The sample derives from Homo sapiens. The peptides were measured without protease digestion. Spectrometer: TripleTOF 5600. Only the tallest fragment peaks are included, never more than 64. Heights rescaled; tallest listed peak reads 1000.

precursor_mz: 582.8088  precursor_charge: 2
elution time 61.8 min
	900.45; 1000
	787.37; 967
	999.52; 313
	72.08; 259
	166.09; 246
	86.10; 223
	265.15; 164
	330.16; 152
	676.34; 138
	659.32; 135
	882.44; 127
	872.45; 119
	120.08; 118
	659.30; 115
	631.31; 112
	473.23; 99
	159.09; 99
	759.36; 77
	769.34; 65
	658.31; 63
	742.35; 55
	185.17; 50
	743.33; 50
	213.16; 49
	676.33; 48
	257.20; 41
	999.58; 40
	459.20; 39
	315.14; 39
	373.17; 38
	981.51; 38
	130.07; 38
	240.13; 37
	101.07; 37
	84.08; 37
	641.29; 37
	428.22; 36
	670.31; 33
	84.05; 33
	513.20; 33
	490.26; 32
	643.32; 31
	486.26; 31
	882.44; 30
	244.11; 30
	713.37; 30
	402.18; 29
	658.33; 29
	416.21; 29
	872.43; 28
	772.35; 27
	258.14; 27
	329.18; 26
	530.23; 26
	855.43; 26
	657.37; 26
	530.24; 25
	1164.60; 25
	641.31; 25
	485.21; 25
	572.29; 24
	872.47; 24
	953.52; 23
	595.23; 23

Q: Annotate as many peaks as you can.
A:
166.09 y1 +F
265.15 y2 +V
258.14 b2 +KE
329.18 b3 +A
416.21 b4 +S
473.23 b5 +G
659.32 b6 +W
330.16 b6++
787.37 b7 +Q
900.45 b8 +L
999.52 b9 +V
240.13 b2-H2O
641.31 b6-H2O
882.44 b8-H2O
981.51 b9-H2O
631.31 a6
872.45 a8
1164.60 parent
185.17 internal-LV-CO
213.16 internal-LV
244.11 internal-GW
315.14 internal-WQ
402.18 internal-ASGW
428.22 internal-WQL
459.20 internal-SGWQ
84.05 E-H2O immonium
101.07 Q immonium
120.08 F immonium
159.09 W immonium

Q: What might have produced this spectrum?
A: KEASGWQLVF
Probability correct: 0.99

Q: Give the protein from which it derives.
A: SH3KBP1-binding protein 1 (SHKBP1, Q8TBC3), residues 220 to 229.

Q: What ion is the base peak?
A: The ion b8 accounts for m/z 900.45: the first 8 residues (KEASGWQL), charge 1+.

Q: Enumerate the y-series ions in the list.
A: y1 and y2.

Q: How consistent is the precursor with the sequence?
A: The calculated m/z is 582.8060, so the error is +4.8 ppm.